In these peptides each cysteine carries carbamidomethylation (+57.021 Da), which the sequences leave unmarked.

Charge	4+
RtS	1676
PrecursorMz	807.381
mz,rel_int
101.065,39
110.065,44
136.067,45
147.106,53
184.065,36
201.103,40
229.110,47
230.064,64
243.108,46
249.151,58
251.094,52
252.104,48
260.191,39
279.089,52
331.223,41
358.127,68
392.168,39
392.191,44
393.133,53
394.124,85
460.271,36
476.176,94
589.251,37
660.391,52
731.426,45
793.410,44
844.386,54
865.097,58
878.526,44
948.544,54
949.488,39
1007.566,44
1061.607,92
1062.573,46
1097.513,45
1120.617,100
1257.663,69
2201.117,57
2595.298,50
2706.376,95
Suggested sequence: GANDYIDMFEDTHTLFVHNQFASLEALK - fairly confident
Modified residues: none; Chemical formula: C145H212N36O46S; Calculated mass: 3225.5077 Da; Bonds covered: 8 of 27; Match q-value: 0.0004; From protein: Metal-dependent hydrolase (F7218_00820, A0A7K1NYB4); Residues: 244-271; Organism: Helicobacter pylori; Neutral mass: 3225.495 Da; Residues the ladder does not order: G1-N3, D4-Y5, D7-V17, N19-F21, S23-L24, E25-K28
Annotation: 243.108 is b3 | 460.271 is y4 | 660.391 is y6 | 731.426 is y7 | 865.097 is y22+++ | 1120.617 is y10 | 1257.663 is y11 | 2706.376 is y23

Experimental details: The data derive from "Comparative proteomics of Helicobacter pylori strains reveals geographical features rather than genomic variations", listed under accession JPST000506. Bacterial cell lysates digested with trypsin, with phosphopeptide analysis; LC-MS/MS on Q Exactive and TripleTOF 5600 instruments. Digestion was done with trypsin.